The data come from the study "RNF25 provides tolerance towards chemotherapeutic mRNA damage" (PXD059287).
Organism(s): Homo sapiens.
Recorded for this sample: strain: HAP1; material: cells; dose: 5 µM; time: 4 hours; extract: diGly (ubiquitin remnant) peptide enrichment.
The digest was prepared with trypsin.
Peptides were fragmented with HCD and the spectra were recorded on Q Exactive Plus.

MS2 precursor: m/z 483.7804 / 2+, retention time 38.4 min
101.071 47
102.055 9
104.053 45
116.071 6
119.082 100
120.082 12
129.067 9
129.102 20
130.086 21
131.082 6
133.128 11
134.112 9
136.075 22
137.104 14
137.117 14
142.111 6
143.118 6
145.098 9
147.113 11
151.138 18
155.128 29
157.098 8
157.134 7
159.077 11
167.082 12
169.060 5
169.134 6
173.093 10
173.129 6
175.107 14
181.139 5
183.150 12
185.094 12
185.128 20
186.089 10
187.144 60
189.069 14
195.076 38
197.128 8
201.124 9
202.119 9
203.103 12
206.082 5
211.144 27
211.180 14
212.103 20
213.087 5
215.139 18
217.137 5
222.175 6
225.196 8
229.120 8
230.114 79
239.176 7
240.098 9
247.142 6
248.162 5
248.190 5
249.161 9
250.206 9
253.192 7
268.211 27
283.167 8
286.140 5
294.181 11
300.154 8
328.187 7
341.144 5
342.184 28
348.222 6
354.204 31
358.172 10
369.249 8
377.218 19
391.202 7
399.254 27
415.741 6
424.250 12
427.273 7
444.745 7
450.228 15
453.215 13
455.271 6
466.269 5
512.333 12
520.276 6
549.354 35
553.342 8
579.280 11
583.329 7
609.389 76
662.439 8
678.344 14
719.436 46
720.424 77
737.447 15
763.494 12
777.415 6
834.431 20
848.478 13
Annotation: 155.128 (y1 +K[+8.0142]); 268.211 (y2 +L); 399.254 (y3 +M); 512.333 (y4 +L); 609.389 (y5 +P); 737.447 (y6 +Q); 230.114 (b2 +TQ); 358.172 (b3 +Q); 137.117 (y1-H2O); 248.162 (y4-NH3(2+)); 720.424 (y6-NH3); 848.478 (y7-NH3); 212.103 (b2-H2O); 213.087 (b2-NH3); 341.144 (b3-NH3); 202.119 (a2); 342.184 (internal PLM); 455.271 (internal PLML); 101.071 (imm. Q); 104.053 (imm. M)
Call: TQQPLMLK[+8.0142], probability 99%
Modifications: a heavy SILAC label on K8 | Intensity explained: 34% | Backbone bonds with an ion: 6 of 7 | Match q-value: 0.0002 | Order not fixed by the main ion series: T1-Q2